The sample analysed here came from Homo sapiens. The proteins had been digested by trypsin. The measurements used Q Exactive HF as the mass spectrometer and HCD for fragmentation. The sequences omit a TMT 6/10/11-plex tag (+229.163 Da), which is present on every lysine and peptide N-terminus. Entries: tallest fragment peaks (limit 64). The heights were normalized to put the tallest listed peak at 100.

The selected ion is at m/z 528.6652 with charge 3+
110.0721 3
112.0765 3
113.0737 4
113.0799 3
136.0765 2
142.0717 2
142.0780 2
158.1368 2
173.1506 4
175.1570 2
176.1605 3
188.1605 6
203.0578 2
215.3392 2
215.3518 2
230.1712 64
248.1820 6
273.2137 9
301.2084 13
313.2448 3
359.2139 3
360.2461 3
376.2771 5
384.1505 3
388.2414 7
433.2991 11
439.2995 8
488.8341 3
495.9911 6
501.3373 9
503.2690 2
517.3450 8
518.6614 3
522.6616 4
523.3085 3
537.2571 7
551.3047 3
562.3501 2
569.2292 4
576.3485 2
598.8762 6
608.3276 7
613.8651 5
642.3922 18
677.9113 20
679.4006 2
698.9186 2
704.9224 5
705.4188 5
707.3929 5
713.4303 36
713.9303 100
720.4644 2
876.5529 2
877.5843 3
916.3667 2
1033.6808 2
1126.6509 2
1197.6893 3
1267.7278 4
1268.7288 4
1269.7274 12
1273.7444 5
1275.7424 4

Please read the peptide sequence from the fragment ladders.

Precursor (3+) at m/z 528.6652: neutral mass 1582.974 Da.

Reading the y ions from the C-terminus, with water plus a proton (19.018) as the start:
y1 376.2771: +357.2593 = K(+229.16)
y2 433.2991: +57.0220 = G
y4 877.5843: +444.2852 = a gap consistent with K(+229.16) + S
y? 1033.6808: +156.0965 = a gap consistent with R, or G + V
From the last y ion up to MH+: 550.30 = unidentified residues

b ladder, starting at 1.007 for a proton, read from the N-terminus:
b1 301.2084: +300.2011 = A with the terminal +229.16
b2 388.2414: +87.0330 = S
b3 551.3047: +163.0633 = Y
b4 608.3276: +57.0229 = G
b5 707.3929: +99.0653 = V

Partial sequence: ASYGV[gap 444.2852]GK.

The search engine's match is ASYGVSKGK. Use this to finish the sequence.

The gap of 444.2852 is SK[TMT6plex], calculated 444.290.
Total: 1582.965 Da calculated, 1582.974 Da from the precursor.

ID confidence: 0.99
Peak labels: 376.2771 [y_1] | 433.2991 [y_2] | 877.5843 [y_4] | 439.2995 [y_4²⁺] | 488.8341 [y_5²⁺] | 1033.6808 [y_6] | 517.3450 [y_6²⁺] | 598.8762 [y_7²⁺] | 642.3922 [y_8²⁺] | 301.2084 [b_1] | 388.2414 [b_2] | 551.3047 [b_3] | 608.3276 [b_4] | 707.3929 [b_5] | 576.3485 [b_7²⁺] | 273.2137 [a_1] | 360.2461 [a_2] | 523.3085 [a_3] | 679.4006 [a_5] | 522.6616 [p-H2O³⁺] | 136.0765 [Imm-Y] | 230.1712 [cleaved tag]